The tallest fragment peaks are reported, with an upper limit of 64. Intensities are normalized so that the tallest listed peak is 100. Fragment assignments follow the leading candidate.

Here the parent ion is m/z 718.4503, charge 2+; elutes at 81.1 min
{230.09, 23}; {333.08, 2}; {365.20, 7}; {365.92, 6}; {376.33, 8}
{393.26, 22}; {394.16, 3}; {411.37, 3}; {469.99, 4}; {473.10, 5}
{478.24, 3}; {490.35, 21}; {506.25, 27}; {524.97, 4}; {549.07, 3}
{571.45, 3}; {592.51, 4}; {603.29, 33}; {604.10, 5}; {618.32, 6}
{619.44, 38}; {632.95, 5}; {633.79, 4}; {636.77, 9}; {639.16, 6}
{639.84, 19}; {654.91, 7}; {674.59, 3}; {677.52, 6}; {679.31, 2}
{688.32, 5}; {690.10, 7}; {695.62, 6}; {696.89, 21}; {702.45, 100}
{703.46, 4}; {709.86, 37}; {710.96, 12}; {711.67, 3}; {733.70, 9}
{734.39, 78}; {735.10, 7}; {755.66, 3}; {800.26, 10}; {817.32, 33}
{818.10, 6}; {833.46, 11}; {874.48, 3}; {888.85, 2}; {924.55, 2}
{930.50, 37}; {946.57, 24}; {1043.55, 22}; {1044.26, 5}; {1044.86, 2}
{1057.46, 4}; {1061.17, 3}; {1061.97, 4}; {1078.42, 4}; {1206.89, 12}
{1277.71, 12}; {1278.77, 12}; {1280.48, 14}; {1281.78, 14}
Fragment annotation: y1 +K[+229.1629] (376.33) | y2 +N (490.35) | y3 +L (603.29) | y4 +V (702.45) | y5 +D (817.32) | y6 +L (930.50) | b1 +[+229.1629]-Y (393.26) | b2 +L (506.25) | b3 +L (619.44) | b4 +D (734.39) | b5 +V (833.46) | b6 +L (946.57) | a1 (365.20) | a2 (478.24) | y7 or b7-17 (1043.55) | precursor-18^2 (709.86) | b1 iso1 (394.16) | y3 iso1 (604.10) | y4 iso1 (703.46)
What it could be:
1. [+229.1629]-YLLDVLNK[+229.1629] (confidence 0.99)
Modified residues: a TMT 6/10/11-plex tag on the N-terminus and a TMT 6/10/11-plex tag on K8 | Matched intensity: 62% | Bonds covered: 7 of 7

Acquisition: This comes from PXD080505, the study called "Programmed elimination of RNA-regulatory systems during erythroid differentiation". Species listed for the study: Homo sapiens and Mus musculus. The study asks how the CTLH (GID) ubiquitin ligase complex, directed by YPEL5, eliminates RNA-regulatory proteins during late erythropoiesis. These runs are the 12 basic reversed-phase fractions of one TMT-multiplexed proteomics experiment on sorted blood reticulocytes, apparently comparing mice deficient in UBE2H or MAEA (CTLH pathway components) with controls. Conditions of this sample: material: sorted blood reticulocytes; method: TMT multiplexed, SPS-MS3 with FAIMS; fraction: BPRP fraction 10. The digest was prepared with trypsin. Fragmented by CID. Fragment masses are of low resolution, good to about 0.5 m/z.